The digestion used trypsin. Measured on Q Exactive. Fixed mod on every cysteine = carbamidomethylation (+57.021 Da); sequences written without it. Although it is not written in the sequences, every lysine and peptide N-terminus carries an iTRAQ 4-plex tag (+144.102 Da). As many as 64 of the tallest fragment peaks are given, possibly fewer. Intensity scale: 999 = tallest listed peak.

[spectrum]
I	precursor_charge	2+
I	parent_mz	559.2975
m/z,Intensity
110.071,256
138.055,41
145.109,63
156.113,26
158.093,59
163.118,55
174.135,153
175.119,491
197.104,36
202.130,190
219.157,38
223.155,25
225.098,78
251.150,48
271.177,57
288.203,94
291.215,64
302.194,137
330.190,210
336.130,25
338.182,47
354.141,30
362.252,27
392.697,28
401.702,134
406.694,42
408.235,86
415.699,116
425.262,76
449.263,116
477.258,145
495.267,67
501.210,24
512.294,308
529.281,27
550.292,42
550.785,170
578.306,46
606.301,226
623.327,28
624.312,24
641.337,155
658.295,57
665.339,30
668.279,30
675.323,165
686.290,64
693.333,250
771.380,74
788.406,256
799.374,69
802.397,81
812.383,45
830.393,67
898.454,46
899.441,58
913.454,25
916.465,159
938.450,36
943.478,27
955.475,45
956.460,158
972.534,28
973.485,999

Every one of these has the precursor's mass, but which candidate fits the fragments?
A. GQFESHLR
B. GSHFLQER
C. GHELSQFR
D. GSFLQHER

A, GQFESHLR.

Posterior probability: 99%
Explained peaks: y1 175.119; y2 288.203; y3 425.262; y4 512.294; y5 641.337; y6 788.406; y7 916.465; b1 202.130; b2 330.190; b3 477.258; b4 606.301; b5 693.333; b6 830.393; b6(2+) 415.699; b7 943.478; y1-NH3 158.093; y2-NH3 271.177; y3-NH3 408.235; y4-NH3 495.267; y5-H2O 623.327; y5-NH3 624.312; y6-NH3 771.380; y7-H2O 898.454; y7-NH3 899.441; b5-H2O 675.323; b6-H2O 812.383; b6-H2O(2+) 406.694; a1 174.135; a2 302.194; a3 449.263; a4 578.306; a5 665.339; a6 802.397; p-H2O(2+) 550.292; p-NH3(2+) 550.785; int. SH-CO 197.104; int. HL-CO 223.155; int. SH 225.098; int. HL 251.150; int. ESH-H2O 336.130; int. SHL 338.182; int. ESH 354.141; int. FESH 501.210; Imm-H 110.071; cleaved tag 145.109